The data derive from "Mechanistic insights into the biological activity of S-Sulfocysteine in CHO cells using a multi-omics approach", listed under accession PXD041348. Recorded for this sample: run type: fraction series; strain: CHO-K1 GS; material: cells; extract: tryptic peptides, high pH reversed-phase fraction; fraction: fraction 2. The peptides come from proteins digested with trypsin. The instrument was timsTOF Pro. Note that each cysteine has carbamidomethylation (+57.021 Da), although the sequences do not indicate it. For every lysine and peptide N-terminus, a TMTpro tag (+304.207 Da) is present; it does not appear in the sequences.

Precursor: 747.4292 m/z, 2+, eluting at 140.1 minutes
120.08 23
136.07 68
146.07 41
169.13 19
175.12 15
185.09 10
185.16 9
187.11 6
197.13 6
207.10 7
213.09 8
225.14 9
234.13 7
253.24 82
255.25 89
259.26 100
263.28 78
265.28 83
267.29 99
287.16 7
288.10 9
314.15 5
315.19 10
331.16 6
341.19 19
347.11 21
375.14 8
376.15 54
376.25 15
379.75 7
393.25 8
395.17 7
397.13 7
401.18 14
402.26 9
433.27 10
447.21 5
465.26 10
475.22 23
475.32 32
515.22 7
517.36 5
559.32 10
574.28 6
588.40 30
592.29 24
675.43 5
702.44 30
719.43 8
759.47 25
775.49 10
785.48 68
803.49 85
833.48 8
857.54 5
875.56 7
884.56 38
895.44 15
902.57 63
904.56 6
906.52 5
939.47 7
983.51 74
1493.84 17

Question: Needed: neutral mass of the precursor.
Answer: Multiplying (m/z − 1.00728) by 2 gives a neutral mass of 1492.844 Da.

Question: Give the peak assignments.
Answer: 136.07 (immonium Y), 376.15 (int PYD), 376.25 (b1), 475.22 (int VPYD), 475.32 (b2), 574.28 (y5-H2O), 588.40 (b3), 592.29 (y5), 702.44 (b4), 785.48 (b5-H2O), 803.49 (b5), 884.56 (b6-H2O), 902.57 (b6), 1493.84 (prec)

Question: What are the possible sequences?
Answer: AVINTVPYDVV (99%)

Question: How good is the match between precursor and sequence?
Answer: Calculated m/z: 747.4304; error: -1.6 ppm.

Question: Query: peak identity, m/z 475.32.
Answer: It is b2 at m/z 475.32: the first 2 residues (AV), charge 1+.

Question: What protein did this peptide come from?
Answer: Trimethyllysine dioxygenase, mitochondrial (Tmlhe, A0A8C2M2M3), residues 339 to 349; number of other genes with the same peptide: 1.